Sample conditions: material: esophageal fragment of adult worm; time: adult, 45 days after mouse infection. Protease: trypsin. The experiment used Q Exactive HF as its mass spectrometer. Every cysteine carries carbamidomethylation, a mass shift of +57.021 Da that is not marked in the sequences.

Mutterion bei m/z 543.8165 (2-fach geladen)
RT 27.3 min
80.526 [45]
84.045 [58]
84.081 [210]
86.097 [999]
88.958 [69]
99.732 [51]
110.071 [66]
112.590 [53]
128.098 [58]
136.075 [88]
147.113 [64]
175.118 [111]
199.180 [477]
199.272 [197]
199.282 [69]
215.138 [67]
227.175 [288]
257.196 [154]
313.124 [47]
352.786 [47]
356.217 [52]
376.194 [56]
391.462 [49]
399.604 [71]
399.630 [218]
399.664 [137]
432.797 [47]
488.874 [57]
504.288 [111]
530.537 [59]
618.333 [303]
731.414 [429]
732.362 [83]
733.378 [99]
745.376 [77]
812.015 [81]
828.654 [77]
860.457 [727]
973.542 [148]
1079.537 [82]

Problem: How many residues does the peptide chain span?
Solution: It has 9 residues.

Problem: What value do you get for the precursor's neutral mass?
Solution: A neutral mass of 1085.618 Da follows from (m/z − 1.00728) × 2.

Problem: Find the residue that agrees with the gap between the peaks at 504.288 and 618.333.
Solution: They sit 114.045 apart, and that matches asparagine (N) (residue mass 114.043).

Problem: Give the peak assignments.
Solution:
  86.097 imm L/I
  860.457 y7
  199.180 a2
  731.414 y6
  618.333 y5
  227.175 b2
  84.081 imm K-NH3
  973.542 y8
  504.288 y4
  147.113 y1
  84.045 imm E-H2O
  356.217 b3

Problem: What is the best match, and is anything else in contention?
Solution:
1) ILELNSNRK: confident, 99%

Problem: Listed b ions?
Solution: b2 and b3.

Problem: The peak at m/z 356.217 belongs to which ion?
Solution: The signal at m/z 356.217 corresponds to b3, namely the first 3 residues (ILE), charge 1+.

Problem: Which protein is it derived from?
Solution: Putative calmodulin (CaM) (G4VR84), residues 30 to 38.

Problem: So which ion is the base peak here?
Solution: m/z 86.097 is assigned as imm L/I, that is, the immonium ion of leucine or isoleucine.